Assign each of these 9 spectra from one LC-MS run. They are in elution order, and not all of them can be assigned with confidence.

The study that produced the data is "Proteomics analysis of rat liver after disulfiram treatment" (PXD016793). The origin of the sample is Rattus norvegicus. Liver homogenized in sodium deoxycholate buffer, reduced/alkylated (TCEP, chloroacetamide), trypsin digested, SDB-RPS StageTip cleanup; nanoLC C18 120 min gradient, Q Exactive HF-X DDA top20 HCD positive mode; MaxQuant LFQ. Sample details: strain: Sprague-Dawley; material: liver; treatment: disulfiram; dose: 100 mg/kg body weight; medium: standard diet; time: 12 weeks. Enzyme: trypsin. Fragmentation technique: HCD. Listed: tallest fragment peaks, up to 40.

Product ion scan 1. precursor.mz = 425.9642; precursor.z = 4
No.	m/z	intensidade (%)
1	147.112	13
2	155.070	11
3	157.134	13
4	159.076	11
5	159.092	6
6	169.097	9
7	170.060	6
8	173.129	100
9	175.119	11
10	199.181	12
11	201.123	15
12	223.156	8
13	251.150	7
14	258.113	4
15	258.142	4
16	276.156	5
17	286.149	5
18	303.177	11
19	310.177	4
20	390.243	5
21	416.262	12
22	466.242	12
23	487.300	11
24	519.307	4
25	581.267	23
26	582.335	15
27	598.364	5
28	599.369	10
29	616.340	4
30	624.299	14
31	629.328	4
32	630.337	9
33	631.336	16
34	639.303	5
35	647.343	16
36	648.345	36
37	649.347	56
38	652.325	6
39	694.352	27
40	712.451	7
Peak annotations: 175.119 [y1], 303.177 [y2], 416.262 [y3], 487.300 [y4], 616.340 [y5], 286.149 [y2-NH3]
Hits:
  KIGGHGGEYGEEALQR | 0.90

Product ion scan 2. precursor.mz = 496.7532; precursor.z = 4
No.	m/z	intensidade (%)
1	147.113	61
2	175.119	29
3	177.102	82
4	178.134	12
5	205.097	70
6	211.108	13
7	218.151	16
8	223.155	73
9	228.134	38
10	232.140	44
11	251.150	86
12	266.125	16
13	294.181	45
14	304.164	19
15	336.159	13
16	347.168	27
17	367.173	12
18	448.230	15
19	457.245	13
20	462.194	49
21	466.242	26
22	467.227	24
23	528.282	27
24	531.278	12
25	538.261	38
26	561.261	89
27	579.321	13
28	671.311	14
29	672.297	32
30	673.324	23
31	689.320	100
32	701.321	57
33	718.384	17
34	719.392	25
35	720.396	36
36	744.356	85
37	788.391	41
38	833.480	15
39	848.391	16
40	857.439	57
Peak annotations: 147.113 [y1], 218.151 [y2], 531.278 [y10(2+)], 266.125 [b2], 367.173 [b3], 466.242 [b4], 579.321 [b5], 448.230 [b4-H2O]
Hits:
  HQTVLENTN(deam)GKNTAAWAK | 0.50
  HQTVLENTNGKN(deam)TAAWAK | 0.10
  something else | 0.40

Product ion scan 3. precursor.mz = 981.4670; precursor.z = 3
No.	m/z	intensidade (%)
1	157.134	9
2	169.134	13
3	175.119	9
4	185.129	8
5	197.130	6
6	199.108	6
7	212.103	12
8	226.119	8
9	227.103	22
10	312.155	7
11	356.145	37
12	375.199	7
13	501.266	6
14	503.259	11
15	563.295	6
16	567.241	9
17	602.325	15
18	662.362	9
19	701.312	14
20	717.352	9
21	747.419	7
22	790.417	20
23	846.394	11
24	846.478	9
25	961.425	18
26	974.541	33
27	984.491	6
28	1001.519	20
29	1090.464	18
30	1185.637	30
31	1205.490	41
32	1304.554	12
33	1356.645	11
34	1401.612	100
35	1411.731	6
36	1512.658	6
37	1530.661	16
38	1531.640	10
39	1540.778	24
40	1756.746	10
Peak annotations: 175.119 [y1], 375.199 [y3], 503.259 [y4], 602.325 [y5], 717.352 [y6], 846.394 [y7], 961.425 [y8], 1090.464 [y9], 1205.490 [y10], 1304.554 [y11], 1401.612 [y12], 701.312 [y12(2+)], 1530.661 [y13], 1756.746 [y15], 185.129 [b2], 747.419 [b7], 846.478 [b8], 974.541 [b9], 1185.637 [b11], 1411.731 [b13], 1540.778 [b14], 157.134 [a2], 169.134 [int(PV-CO)], 197.130 [int(PV)], 199.108 [int(PE-CO)], 212.103 [int(PN)], 226.119 [int(PQ)], 227.103 [int(PE)], 312.155 [int(PVD)], 356.145 [int(PEE)], 563.295 [int(PQSLH)], 567.241 [int(PNPEE)], 662.362 [int(PQSLHV)]
Hits:
  IAPQSLHVQPNPEEPVDEDEDVQAER selected as M+1 | 0.99

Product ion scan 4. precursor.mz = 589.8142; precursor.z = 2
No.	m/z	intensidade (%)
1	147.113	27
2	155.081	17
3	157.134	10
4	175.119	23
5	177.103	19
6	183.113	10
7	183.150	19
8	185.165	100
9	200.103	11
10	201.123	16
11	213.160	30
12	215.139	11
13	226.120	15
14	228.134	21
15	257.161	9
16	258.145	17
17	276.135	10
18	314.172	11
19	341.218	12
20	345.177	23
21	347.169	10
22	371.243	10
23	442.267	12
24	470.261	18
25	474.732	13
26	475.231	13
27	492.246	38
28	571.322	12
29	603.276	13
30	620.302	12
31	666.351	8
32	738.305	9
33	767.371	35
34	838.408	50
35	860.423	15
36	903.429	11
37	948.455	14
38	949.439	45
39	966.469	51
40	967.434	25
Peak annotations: 147.113 [y1], 345.177 [y3], 492.246 [y4], 620.302 [y5], 767.371 [y6], 838.408 [y7], 966.469 [y8], 213.160 [b2], 341.218 [b3], 226.120 [y2-H2O], 603.276 [y5-NH3], 948.455 [y8-H2O], 949.439 [y8-NH3], 474.732 [y8-H2O(2+)], 185.165 [a2], 200.103 [int(QA)], 228.134 [int(VQ)], 276.135 [int(FQ)], 347.169 [int(QAF)], 475.231 [int(QAFQ)]
Hits:
  LVQAFQFTD(-h2o)K | 0.70
  LVQAFQFT(-h2o)DK | 0.15
The site of the modification is ambiguous.

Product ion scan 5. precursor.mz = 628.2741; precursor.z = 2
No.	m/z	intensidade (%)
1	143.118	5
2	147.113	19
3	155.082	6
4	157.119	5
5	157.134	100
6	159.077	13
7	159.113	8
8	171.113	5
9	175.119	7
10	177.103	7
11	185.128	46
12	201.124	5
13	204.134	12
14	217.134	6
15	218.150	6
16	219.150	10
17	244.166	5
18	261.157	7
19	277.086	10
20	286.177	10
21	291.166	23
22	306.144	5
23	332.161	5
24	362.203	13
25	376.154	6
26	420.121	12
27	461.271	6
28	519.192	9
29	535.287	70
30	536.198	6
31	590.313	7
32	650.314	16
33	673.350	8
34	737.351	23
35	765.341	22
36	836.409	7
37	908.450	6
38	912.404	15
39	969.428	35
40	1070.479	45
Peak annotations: 147.113 [y1], 261.157 [y2], 362.203 [y3], 461.271 [y4], 590.313 [y5], 737.351 [y6], 836.409 [y7], 420.121 [b3], 519.192 [b4], 673.350 [y6-CH4SO]
Hits:
  C(pyrocam)EFVM(ox)EVTNK | 0.70
  something else | 0.30

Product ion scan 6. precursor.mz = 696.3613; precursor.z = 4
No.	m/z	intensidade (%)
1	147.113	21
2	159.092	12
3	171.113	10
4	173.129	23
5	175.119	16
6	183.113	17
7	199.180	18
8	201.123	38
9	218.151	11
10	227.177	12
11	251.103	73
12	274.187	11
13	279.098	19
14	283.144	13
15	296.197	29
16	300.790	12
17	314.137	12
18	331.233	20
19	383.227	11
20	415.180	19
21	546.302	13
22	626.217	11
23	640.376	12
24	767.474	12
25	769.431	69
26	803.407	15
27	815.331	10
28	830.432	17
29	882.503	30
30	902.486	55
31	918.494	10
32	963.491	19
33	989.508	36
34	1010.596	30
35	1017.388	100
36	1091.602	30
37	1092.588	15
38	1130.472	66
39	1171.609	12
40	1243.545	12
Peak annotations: 147.113 [y1], 218.151 [y2], 331.233 [y3], 767.474 [y7], 882.503 [y8], 1010.596 [y9], 769.431 [y14(2+)], 279.098 [b2], 815.331 [b7], 1017.388 [b9], 1130.472 [b10], 1243.545 [b11], 201.123 [y2-NH3], 251.103 [a2], 199.180 [int(II-CO)], 227.177 [int(II)], 415.180 [int(PTDT)]
Hits:
  DYLHGDNSDIIPTDTIKN(deam)TVHVLAK selected as M+2 | 0.90

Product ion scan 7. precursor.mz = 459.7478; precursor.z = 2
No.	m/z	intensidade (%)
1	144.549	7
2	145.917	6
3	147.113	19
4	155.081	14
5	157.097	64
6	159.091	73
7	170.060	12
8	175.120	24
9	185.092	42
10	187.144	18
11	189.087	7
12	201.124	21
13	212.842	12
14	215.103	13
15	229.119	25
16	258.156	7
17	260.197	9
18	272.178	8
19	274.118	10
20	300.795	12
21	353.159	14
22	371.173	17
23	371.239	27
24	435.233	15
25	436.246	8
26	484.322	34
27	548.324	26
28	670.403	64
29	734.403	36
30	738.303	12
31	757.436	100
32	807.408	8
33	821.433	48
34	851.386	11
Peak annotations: 175.120 [y1], 435.233 [y3], 548.324 [y4], 734.403 [y5], 821.433 [y6], 185.092 [b2], 371.173 [b3], 258.156 [y2-CH4SO], 371.239 [y3-CH4SO], 484.322 [y4-CH4SO], 670.403 [y5-CH4SO], 757.436 [y6-CH4SO], 353.159 [b3-H2O], 157.097 [a2], 274.118 [int(SW)], 159.091 [imm. W]
Hits:
  PSWILM(ox)R | 0.99

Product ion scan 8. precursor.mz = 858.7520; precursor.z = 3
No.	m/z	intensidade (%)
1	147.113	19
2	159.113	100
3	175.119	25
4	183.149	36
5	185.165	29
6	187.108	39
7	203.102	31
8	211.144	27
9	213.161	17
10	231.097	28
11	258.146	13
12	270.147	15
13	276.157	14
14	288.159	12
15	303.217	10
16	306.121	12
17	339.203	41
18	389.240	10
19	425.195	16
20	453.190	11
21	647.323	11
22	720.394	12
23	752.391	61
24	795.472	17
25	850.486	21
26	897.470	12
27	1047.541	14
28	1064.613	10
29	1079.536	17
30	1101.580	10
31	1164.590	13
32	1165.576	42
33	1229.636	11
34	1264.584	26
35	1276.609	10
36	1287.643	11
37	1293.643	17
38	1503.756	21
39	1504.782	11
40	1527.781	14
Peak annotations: 175.119 [y1], 303.217 [y2], 850.486 [y7], 1064.613 [y9], 1527.781 [y13], 1079.536 [y19(2+)], 187.108 [b2], 288.159 [b3], 1047.541 [y19-CH4SO(2+)], 270.147 [b3-H2O], 159.113 [a2]
Hits:
  SVTEFN(-nh3)GDTITNTM(ox)TLGDIVYKR | 0.30
  SVTEFNGDTITN(-nh3)TM(ox)TLGDIVYKR | 0.05
  something else | 0.65
The site of the modification is ambiguous.

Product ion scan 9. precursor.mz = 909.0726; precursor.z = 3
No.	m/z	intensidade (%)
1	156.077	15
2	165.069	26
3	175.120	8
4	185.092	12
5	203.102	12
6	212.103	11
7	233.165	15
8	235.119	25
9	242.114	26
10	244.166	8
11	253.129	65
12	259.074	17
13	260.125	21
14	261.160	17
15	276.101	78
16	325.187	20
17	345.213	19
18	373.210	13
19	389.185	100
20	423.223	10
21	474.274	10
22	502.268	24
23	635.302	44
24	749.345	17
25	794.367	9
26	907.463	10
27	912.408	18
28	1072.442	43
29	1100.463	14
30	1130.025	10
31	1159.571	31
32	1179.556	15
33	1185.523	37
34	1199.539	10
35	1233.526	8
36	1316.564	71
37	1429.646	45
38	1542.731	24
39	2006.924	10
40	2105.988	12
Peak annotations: none made
Hits: no confident match